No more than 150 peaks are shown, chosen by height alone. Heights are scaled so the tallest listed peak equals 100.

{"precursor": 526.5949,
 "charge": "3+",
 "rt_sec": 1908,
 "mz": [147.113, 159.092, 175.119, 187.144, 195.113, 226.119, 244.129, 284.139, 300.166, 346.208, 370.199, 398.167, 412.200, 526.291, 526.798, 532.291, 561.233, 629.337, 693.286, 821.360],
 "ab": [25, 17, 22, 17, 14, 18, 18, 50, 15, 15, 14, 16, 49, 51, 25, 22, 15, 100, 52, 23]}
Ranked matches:
  KGNDYDKQPWQAK, probability 0.99
Chemical formula: C70H104N20O22; Theoretical neutral mass: 1576.7634 Da; Bonds covered: 6 of 12; Source protein: Complement factor B (CFB, A0A3Q2IDD2); Residues: 486-498; Organism: Equus caballus; Observed mass: 1576.763 Da
Fragment ions:
- 147.11: y1
- 346.21: y3
- 532.29: y4
- 629.34: y5
- 300.17: b3
- 693.29: b6
- 398.17: b4-NH3
- 561.23: b5-NH3
- 226.12: internal-QP
- 244.13: internal-DK
- 284.14: internal-PW
- 412.20: internal-QPW
- 159.09: imm(W)

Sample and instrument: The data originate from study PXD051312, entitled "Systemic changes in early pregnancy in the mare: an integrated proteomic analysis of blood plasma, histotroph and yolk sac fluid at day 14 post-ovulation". Sample species: Equus caballus. For digestion, trypsin was used. For these spectra the fragmentation method was HCD.